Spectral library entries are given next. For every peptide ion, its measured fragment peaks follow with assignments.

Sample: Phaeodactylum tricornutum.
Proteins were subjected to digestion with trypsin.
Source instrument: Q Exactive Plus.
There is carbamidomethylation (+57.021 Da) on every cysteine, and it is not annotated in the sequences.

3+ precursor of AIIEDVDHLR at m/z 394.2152
m/z=84.044 abundance=18 assignment=Imm-E-H2O
m/z=84.081 abundance=21
m/z=86.097 abundance=999 assignment=Imm-L/I
m/z=102.055 abundance=31 assignment=Imm-E
m/z=110.071 abundance=36 assignment=Imm-H
m/z=114.091 abundance=11
m/z=120.080 abundance=30
m/z=129.102 abundance=24
m/z=130.086 abundance=15
m/z=136.075 abundance=20
m/z=143.117 abundance=15
m/z=147.112 abundance=15
m/z=157.133 abundance=466 assignment=a2
m/z=175.118 abundance=105 assignment=y1
m/z=177.101 abundance=11
m/z=185.127 abundance=75 assignment=b2
m/z=185.163 abundance=11
m/z=187.107 abundance=29
m/z=197.127 abundance=10
m/z=199.070 abundance=12
m/z=199.179 abundance=35
m/z=200.138 abundance=12
m/z=213.133 abundance=24 assignment=y3++
m/z=215.138 abundance=136 assignment=int(IE-CO)
m/z=227.065 abundance=15 assignment=int(ED-H2O)
m/z=243.132 abundance=52 assignment=int(IE)
m/z=244.164 abundance=13
m/z=245.075 abundance=26 assignment=int(ED)
m/z=253.092 abundance=10 assignment=int(DH)
m/z=270.646 abundance=17 assignment=y4++
m/z=288.201 abundance=45 assignment=y2
m/z=320.180 abundance=22 assignment=y5++
m/z=358.158 abundance=32 assignment=int(IED)
m/z=377.693 abundance=26 assignment=y6++
m/z=408.233 abundance=12 assignment=y3-NH3
m/z=424.203 abundance=11
m/z=425.259 abundance=179 assignment=y3
m/z=433.209 abundance=68 assignment=y7-H2O++
m/z=442.213 abundance=23 assignment=y7++
m/z=467.184 abundance=12 assignment=int(DVDH)
m/z=523.262 abundance=10 assignment=y4-NH3
m/z=540.286 abundance=87 assignment=y4
m/z=639.353 abundance=76 assignment=y5
m/z=737.357 abundance=15 assignment=y6-NH3
m/z=754.378 abundance=141 assignment=y6
m/z=865.410 abundance=20 assignment=y7-H2O
m/z=883.421 abundance=107 assignment=y7
Probability: 0.99